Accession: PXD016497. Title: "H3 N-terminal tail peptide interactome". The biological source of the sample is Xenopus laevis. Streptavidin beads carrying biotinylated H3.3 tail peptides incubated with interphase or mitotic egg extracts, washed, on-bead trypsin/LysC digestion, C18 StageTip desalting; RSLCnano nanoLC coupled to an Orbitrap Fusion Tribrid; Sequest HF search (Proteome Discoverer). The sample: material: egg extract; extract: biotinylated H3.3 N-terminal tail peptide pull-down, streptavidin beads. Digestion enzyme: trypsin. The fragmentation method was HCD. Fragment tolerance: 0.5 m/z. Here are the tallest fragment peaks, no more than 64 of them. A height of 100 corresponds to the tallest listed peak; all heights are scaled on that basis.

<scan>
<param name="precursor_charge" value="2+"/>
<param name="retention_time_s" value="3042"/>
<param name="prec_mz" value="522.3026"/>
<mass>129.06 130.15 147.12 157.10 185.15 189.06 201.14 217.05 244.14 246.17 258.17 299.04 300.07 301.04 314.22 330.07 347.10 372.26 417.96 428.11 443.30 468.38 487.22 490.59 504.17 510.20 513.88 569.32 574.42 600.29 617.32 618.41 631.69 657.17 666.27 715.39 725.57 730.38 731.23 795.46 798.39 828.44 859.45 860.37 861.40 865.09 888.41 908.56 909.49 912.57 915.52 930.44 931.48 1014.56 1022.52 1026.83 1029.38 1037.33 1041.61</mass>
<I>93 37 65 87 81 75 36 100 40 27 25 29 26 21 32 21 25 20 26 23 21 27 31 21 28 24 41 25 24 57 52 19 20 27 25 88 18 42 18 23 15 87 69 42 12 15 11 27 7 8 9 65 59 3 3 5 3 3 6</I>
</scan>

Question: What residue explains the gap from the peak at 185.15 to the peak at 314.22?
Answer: The gap is 129.07, which matches glutamate (E), residue mass 129.04.

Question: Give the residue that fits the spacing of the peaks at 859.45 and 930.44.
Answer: The gap comes to 70.99. The residue that fits is alanine (A), residue mass 71.04.

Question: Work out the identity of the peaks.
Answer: 147.12 = y1 +K, 246.17 = y2 +V, 504.17 = y4 +EE, 617.32 = y5 +L, 730.38 = y6 +L, 859.45 = y7 +E, 930.44 = y8 +A, 185.15 = b2 +IA, 314.22 = b3 +E, 798.39 = b7, 129.06 = y1-H2O, 912.57 = y8-H2O, 157.10 = a2, 618.41 = y5 iso1, 731.23 = y6 iso1, 860.37 = y7 iso1

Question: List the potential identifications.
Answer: IAELLEEVK (99%)

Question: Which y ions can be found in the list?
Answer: y1, y2, y4, y5, y6, y7 and y8.

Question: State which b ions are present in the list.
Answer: b2, b3 and b7.